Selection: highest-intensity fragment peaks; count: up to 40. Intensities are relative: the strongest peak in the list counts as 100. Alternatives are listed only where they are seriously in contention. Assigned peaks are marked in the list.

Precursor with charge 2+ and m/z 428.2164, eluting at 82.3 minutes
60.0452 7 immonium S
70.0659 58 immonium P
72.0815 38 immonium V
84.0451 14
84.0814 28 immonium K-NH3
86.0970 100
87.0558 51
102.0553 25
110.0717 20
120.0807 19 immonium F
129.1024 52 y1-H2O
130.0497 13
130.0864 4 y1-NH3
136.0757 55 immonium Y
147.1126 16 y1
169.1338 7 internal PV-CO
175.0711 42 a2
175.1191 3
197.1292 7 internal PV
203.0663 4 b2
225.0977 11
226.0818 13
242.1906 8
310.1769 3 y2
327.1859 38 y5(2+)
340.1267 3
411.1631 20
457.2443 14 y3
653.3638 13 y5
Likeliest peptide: DSPVFYK
Confidence: strong, 95%
Modifications: none | Theoretical neutral mass: 854.4174 Da | Mass error: +1.0 ppm | Intensity explained: 59% | Backbone bonds with an ion: 4 of 6 | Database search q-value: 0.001 | Taxon: Pseudomonas putida | Observed mass: 854.418 Da | Order not shown by the fragments: D1-S2, P3-V4

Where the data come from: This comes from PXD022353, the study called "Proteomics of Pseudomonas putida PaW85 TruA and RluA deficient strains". Sample origin: Pseudomonas putida KT2440. Cells grown in M9 glucose + casamino acids to mid-log (OD580 ~1.0); whole-cell proteome trypsin digested; label-free LC-MS/MS on Agilent 1200 nanoLC with LTQ Orbitrap XL; MaxQuant/Perseus quantification. Recorded for this sample: strain: PaW85 (KT2440 isogenic); material: whole cells; genotype: wild type; medium: M9 glucose + casamino acids; time: mid-log phase. The sample was digested using trypsin. MS instrument: LTQ Orbitrap XL.